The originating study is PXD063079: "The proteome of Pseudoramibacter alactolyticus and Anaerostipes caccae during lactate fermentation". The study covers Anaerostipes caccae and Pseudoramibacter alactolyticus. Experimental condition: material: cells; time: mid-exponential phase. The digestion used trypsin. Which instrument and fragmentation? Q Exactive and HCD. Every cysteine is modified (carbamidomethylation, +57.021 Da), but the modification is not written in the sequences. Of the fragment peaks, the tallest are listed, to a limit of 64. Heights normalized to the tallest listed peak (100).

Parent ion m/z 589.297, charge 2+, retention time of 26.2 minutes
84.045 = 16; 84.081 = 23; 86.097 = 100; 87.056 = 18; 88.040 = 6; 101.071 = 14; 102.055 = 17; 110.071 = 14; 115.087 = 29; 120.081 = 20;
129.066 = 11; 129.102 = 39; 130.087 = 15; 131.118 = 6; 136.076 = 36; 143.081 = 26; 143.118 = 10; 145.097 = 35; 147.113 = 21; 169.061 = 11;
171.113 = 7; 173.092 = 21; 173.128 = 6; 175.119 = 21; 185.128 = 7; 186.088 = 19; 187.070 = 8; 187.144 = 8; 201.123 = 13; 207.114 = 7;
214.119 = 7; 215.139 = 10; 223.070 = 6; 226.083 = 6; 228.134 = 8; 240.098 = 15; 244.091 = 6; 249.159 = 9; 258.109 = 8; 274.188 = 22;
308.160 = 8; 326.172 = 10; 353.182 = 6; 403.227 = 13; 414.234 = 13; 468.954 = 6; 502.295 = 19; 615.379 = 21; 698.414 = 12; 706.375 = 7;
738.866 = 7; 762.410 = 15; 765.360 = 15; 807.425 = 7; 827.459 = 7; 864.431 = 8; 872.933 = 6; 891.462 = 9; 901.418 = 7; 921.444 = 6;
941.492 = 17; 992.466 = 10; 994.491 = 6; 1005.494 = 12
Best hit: TANEM[+15.9949]IVEVR
Estimated probability: 0.99
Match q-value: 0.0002
Organism: Anaerostipes caccae
Neutral mass: 1176.579 Da
Order not fixed by the main ion series: T1-A2
Ions assigned:
84.045 = 16 (immonium E-H2O); 84.081 = 23 (?); 86.097 = 100 (immonium L/I); 87.056 = 18 (immonium N); 88.040 = 6 (?); 101.071 = 14 (?); 102.055 = 17 (immonium E); 110.071 = 14 (?); 115.087 = 29 (?); 120.081 = 20 (?);
129.066 = 11 (?); 129.102 = 39 (?); 130.087 = 15 (?); 131.118 = 6 (?); 136.076 = 36 (?); 143.081 = 26 (?); 143.118 = 10 (?); 145.097 = 35 (a2); 147.113 = 21 (?); 169.061 = 11 (?);
171.113 = 7 (?); 173.092 = 21 (b2); 173.128 = 6 (?); 175.119 = 21 (y1); 185.128 = 7 (?); 186.088 = 19 (?); 187.070 = 8 (?); 187.144 = 8 (?); 201.123 = 13 (?); 207.114 = 7 (?);
214.119 = 7 (?); 215.139 = 10 (?); 223.070 = 6 (?); 226.083 = 6 (?); 228.134 = 8 (?); 240.098 = 15 (?); 244.091 = 6 (?); 249.159 = 9 (?); 258.109 = 8 (?); 274.188 = 22 (y2);
308.160 = 8 (?); 326.172 = 10 (?); 353.182 = 6 (?); 403.227 = 13 (y3); 414.234 = 13 (?); 468.954 = 6 (?); 502.295 = 19 (y4); 615.379 = 21 (y5); 698.414 = 12 (y6-CH4SO); 706.375 = 7 (?);
738.866 = 7 (?); 762.410 = 15 (y6); 765.360 = 15 (?); 807.425 = 7 (?); 827.459 = 7 (y7-CH4SO); 864.431 = 8 (?); 872.933 = 6 (?); 891.462 = 9 (y7); 901.418 = 7 (?); 921.444 = 6 (?);
941.492 = 17 (?); 992.466 = 10 (?); 994.491 = 6 (?); 1005.494 = 12 (y8)